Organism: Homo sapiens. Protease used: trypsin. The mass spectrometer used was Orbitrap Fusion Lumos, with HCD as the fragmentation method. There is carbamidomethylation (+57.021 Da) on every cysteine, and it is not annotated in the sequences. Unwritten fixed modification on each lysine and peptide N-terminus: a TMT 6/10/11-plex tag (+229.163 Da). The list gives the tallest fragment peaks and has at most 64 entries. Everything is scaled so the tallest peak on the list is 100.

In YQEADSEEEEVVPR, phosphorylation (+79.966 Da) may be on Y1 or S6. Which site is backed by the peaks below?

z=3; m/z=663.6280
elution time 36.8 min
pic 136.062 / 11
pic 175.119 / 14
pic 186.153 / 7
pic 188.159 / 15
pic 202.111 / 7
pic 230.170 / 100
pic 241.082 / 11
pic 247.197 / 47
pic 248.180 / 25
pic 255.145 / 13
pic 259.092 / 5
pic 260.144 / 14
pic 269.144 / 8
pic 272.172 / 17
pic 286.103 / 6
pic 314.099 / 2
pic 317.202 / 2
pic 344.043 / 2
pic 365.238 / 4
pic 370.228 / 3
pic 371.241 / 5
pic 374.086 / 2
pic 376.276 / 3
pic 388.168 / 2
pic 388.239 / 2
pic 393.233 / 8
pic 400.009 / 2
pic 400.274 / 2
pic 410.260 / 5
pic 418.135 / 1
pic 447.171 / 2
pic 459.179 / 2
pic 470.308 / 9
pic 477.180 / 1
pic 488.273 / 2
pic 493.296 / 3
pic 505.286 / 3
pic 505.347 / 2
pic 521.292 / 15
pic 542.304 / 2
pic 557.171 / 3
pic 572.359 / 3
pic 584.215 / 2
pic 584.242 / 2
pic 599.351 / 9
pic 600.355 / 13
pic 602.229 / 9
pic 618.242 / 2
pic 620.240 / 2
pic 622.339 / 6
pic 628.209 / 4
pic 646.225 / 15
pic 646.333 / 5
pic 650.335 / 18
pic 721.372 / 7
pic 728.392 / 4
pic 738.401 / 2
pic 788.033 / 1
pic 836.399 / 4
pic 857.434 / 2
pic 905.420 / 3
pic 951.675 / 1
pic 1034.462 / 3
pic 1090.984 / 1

The assignment to S6 agrees with b1 at 393.233, b2 at 521.292 and b3 at 650.335, while the assignment to Y1 does not. The modification resides on S6; written in full, YQEADS(ph)EEEEVVPR.

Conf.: 99%
Assigned peaks: intact tag at 230.170 | b3 at 650.335 | y2 at 272.172 | b2 at 521.292 | y1 at 175.119 | y2-NH3 at 255.145 | y5 at 599.351 | y4 at 470.308 | b1 at 393.233 | b4 at 721.372 | a3 at 622.339 | y3 at 371.241 | y6 at 728.392 | b5 at 836.399 | a1 at 365.238 | b6-H3PO4 at 905.420 | b7-H3PO4 at 1034.462 | a2 at 493.296 | y7 at 857.434